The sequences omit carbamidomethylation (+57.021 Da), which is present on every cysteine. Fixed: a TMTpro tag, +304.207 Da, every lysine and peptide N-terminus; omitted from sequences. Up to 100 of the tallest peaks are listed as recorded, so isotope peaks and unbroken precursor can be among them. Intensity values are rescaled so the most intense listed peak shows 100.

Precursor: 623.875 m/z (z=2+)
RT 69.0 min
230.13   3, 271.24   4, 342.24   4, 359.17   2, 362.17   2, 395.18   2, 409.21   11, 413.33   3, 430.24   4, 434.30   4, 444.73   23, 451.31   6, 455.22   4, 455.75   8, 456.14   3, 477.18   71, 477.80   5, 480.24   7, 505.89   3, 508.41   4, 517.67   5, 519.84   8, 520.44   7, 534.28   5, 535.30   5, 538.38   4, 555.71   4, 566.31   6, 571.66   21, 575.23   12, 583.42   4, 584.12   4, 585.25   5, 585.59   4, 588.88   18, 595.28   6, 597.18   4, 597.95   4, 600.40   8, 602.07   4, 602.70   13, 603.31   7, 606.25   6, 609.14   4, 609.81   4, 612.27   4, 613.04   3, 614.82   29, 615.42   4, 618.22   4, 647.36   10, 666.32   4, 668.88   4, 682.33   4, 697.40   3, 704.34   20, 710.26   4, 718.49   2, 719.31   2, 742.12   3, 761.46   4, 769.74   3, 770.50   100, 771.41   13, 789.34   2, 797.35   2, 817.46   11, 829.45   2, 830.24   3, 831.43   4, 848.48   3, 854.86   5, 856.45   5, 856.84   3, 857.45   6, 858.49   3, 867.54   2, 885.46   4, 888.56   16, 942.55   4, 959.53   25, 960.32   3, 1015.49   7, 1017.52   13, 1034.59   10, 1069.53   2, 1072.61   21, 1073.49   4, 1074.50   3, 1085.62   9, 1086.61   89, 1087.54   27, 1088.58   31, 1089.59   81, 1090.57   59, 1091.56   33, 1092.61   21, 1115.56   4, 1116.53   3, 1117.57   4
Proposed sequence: GDGLGIAALR [99%]
Molecular formula: C48[13C]7H96N14[15N]2O16
Backbone bonds with an ion: 9 of 9
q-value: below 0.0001
Observed mass: 1245.735 Da
Residues whose order the peaks leave open: none
Peak labels:
y3 +ALR	359.17
y4 +A	430.24
y6 +GI	600.40
y8 +GL	770.50
y9 +D	885.46
b1 +G	362.17
b2 +D	477.18
b3 +G	534.28
b4 +L	647.36
b5 +G	704.34
b6 +I	817.46
b7 +A	888.56
b8 +A	959.53
b9 +L	1072.61
y3-NH3	342.24
y9-H2O	867.54
prec-H2O^2+	614.82
y8 isotope	771.41
b9 isotope	1073.49

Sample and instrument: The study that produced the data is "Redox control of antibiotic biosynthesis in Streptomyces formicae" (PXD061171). Organism of origin: Streptomyces formicae. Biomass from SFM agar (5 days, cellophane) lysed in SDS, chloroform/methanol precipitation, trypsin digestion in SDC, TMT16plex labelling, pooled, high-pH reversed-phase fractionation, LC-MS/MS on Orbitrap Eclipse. Conditions of this sample: material: whole-cell biomass; medium: SFM agar; time: 5 days growth. The protease here was trypsin. MS/MS on Orbitrap Eclipse, fragmentation by CID. Fragments were measured at unit resolution, so match them within 0.5 m/z.